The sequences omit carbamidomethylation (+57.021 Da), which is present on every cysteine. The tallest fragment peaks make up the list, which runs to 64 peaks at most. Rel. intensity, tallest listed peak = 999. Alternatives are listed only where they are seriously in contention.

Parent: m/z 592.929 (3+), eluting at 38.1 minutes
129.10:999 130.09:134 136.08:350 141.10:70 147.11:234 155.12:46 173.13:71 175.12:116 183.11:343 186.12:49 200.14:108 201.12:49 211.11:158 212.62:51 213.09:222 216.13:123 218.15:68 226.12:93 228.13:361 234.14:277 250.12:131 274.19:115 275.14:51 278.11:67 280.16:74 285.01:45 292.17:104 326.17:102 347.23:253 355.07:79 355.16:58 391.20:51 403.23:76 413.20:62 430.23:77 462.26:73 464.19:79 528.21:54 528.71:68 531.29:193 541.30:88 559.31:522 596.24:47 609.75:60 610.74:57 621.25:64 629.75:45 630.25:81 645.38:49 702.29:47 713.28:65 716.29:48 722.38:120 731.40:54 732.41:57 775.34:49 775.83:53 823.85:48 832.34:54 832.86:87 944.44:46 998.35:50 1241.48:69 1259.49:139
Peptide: LNYKPQEEYPDLSK + an iron(III) ion in place of three protons (+52.911 Da) (site open) - highly likely, 90%
From protein: Creatine kinase M-type (Ckm, P07310) | Residues: 12-25 | Protein's organism: Mus musculus | Measured neutral mass: 1775.765 Da
Fragment annotation:
y1-H2O	129.10
y1-NH3	130.09
immonium Y	136.08
y1	147.11
int(LS-CO)	173.13
int(LS-H2O)	183.11
a2	200.14
int(LS)	201.12
b2-NH3	211.11
int(PD)	213.09
y2-H2O	216.13
int(PQ)	226.12
b2	228.13
y2	234.14
int(NY-CO)	250.12
int(NY)	278.11
y5++	280.16
int(YK)	292.17
int(PDL)	326.17
y3	347.23
b3	391.20
int(PDLS)	413.20
y4	462.26
y5-H2O	541.30
y5	559.31
b9++	609.75
y10++	629.75
y6	722.38
y12++	775.34
y13++	832.34

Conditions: Derived from Mus musculus. enzyme=trypsin. For these measurements the instrument was Q Exactive HF and fragmentation was done by HCD.